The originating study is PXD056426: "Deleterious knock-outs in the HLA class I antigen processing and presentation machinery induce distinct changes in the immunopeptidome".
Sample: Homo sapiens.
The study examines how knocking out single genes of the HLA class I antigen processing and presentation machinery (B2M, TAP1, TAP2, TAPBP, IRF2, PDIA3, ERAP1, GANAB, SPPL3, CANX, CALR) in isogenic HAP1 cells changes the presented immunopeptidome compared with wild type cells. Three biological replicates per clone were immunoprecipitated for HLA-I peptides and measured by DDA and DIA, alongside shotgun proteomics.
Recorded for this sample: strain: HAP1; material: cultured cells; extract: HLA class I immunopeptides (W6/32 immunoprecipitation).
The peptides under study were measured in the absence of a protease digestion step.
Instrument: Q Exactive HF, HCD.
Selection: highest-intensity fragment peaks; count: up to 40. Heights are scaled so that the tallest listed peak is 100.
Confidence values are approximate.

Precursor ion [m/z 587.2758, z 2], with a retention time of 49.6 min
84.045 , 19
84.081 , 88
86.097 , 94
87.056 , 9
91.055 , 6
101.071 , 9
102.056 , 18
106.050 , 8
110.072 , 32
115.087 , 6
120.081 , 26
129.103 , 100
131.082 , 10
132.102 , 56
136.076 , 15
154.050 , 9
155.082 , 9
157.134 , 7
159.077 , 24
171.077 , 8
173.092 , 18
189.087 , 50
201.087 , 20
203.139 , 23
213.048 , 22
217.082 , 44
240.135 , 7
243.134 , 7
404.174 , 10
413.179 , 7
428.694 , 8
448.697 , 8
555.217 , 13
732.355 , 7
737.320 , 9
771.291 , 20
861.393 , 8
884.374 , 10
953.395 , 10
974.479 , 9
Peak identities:
- 132.10: y1 +L
- 203.14: y2 +A
- 217.08: b2 +SE
- 771.29: b7
- 884.37: b8 +I
- 953.40: b9-H2O
- 189.09: a2
- 84.05: immonium E-H2O
- 86.10: immonium L/I
- 101.07: immonium Q
- 102.06: immonium E
- 110.07: immonium H
Interpretation: SEDSSHQISAL
Conf.: 95%
Not ruled out: n/a
Modifications: none
Elemental formula: C47H76N14O21
Theoretical neutral mass: 1172.5309 Da
Explained intensity: 45%
Bond coverage: 5 of 10
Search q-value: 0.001
Precursor neutral mass: 1172.537 Da